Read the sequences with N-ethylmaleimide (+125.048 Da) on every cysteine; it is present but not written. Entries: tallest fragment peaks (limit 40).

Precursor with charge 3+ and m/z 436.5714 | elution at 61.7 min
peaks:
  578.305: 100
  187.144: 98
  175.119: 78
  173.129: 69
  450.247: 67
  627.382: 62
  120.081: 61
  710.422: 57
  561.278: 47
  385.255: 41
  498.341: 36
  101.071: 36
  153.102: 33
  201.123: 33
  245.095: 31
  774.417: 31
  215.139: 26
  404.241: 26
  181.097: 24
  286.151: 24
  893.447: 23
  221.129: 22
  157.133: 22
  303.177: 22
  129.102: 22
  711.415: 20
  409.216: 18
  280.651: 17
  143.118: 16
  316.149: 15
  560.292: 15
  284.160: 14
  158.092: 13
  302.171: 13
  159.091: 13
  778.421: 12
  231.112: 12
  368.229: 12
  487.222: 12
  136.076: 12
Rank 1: TLSIDSIQFQR - 0.99
Mods: none
Chemical formula: C57H94N16O19
Error: +3.2 ppm
Backbone bonds with an ion: 8 of 10
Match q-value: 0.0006
Source protein: Carnitine O-palmitoyltransferase 2, mitochondrial (Cpt2, P18886)
Taxon: Rattus norvegicus
Observed mass: 1306.692 Da
Order not shown by the fragments: T1-L2, S6-I7
Fragment ions: {"imm Q": 101.07, "imm F": 120.08, "y(1)-NH3": 158.09, "internal-LS-CO": 173.13, "y(1)": 175.12, "a(2)": 187.14, "internal-LS": 201.12, "b(2)": 215.14, "b(3)-H2O": 284.16, "y(2)-NH3": 286.15, "b(3)": 302.17, "y(2)": 303.18, "internal-SID": 316.15, "y(3)": 450.25, "y(4)-H2O": 560.29, "y(4)-NH3": 561.28, "y(4)": 578.31, "y(6)": 778.42, "y(7)": 893.45}

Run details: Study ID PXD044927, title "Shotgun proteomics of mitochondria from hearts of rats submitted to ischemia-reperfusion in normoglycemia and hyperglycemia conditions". The material is from Rattus norvegicus. Sample details: material: cardiac mitochondria; treatment: ex vivo ischemia-reperfusion; medium: hyperglycemic Krebs-Henseleit buffer. Digestion of the proteins employed trypsin. The experiment used Q Exactive HF as its mass spectrometer.